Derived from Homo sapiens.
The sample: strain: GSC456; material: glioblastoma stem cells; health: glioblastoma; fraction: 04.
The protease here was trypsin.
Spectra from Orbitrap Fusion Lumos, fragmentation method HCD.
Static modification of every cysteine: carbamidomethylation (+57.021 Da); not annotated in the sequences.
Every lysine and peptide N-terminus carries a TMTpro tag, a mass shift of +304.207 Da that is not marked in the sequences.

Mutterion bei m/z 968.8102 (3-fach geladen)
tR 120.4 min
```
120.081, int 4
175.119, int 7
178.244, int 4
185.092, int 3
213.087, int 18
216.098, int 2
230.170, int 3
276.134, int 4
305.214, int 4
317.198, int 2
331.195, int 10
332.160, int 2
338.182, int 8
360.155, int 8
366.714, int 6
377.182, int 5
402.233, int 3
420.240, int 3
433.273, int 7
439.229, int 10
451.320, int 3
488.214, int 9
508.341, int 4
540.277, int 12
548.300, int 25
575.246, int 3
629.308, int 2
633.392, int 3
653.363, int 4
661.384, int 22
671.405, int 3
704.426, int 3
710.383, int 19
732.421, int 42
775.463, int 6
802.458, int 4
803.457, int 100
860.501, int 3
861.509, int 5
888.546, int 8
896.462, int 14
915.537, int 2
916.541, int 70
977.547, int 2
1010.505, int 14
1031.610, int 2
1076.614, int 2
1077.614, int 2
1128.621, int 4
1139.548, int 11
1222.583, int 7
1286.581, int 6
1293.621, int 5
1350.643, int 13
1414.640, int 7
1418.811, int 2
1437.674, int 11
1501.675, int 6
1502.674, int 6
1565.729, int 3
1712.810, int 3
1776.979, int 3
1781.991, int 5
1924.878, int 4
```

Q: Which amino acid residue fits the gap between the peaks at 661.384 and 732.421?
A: Subtraction gives 71.037, which matches the residue mass of alanine (A) (71.037).

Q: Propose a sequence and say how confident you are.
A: QDLAAIPDFQSGAM[+15.9949]ENWGLTTYR
Certainty: 0.99

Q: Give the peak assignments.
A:
120.08 → imm. F
175.12 → y1
185.09 → internal-PD-CO
213.09 → internal-PD
216.10 → internal-QS
276.13 → internal-FQ
305.21 → whole tag
338.18 → y2
360.16 → internal-PDF
433.27 → b1
439.23 → y3
488.21 → internal-PDFQ
540.28 → y4
548.30 → b2
575.25 → internal-PDFQS
633.39 → a3
653.36 → y5
661.38 → b3
704.43 → a4
710.38 → y6
732.42 → b4
775.46 → a5
803.46 → b5
888.55 → a6
896.46 → y7
916.54 → b6
1010.51 → y8
1128.62 → b8
1139.55 → y9
1222.58 → y10-CH4SO
1286.58 → y10
1293.62 → y11-CH4SO
1350.64 → y12-CH4SO
1414.64 → y12
1437.67 → y13-CH4SO
1501.68 → y13
1502.67 → y13 iso1
1565.73 → y14-CH4SO
1712.81 → y15-CH4SO
1924.88 → y17-CH4SO

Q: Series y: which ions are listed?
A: y1, y2, y3, y4, y5, y6, y7, y8, y9, y10, y12 and y13.

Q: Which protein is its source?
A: Endoplasmic reticulum aminopeptidase 1 (ERAP1, Q9NZ08), residues 306 to 328.

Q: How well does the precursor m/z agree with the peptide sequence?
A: Calculation gives m/z 968.8101, hence an error of +0.1 ppm.